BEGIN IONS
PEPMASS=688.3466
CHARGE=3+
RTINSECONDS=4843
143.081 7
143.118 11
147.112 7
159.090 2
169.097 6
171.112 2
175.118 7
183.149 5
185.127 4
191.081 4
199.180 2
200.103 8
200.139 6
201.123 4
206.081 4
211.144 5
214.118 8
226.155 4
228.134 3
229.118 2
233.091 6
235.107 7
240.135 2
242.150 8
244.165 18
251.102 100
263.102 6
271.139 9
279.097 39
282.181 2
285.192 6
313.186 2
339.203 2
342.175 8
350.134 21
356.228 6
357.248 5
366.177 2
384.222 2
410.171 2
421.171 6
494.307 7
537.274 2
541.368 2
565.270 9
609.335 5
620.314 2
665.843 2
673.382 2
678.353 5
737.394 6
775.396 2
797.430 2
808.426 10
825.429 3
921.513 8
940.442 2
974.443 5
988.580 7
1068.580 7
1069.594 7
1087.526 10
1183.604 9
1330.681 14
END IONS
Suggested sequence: DYAAAAGIFDFLAQDHLPK
Assignment confidence: 0.99
Mods: none; Monoisotopic mass: 2062.0160 Da; Backbone bonds with an ion: 14 of 18; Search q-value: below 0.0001; Protein: BRO1 domain-containing protein (PHATRDRAFT_43243, B7FR41); Organism: Phaeodactylum tricornutum; Observed mass: 2062.018 Da; Order taken from the database: D1-Y2, A5-I8
Matched peaks:
| m/z | ion |
|---|---|
| 251.10 | a2 |
| 279.10 | b2 |
| 350.13 | b3 |
| 244.17 | y2 |
| 1330.68 | y11 |
| 143.12 | int(GI-CO) |
| 808.43 | y7 |
| 271.14 | int(AAAG) |
| 1183.60 | y10 |
| 921.51 | y8 |
| 214.12 | int(AAA) |
| 200.10 | int(AQ) |
| 242.15 | int(AGI) |
| 143.08 | int(AA) |
| 494.31 | y4 |
| 147.11 | y1 |
| 235.11 | int(YA) |
| 1068.58 | y9 |
| 421.17 | b4 |
| 263.10 | int(FD) |
| 737.39 | y6 |
| 183.15 | int(LP-CO) |
| 211.14 | int(LP) |
| 609.34 | y5 |
| 357.25 | y3 |
| 226.16 | y2-H2O |
| 185.13 | int(LA) |
| 313.19 | int(LAQ) |
| 410.17 | int(FDF) |
| 665.84 | y11++ |
| 171.11 | int(GI) |
| 366.18 | int(DHL) |

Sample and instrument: The sample was taken from Phaeodactylum tricornutum. Experimental condition: material: cells. Digest: trypsin. Data acquired on Q Exactive Plus.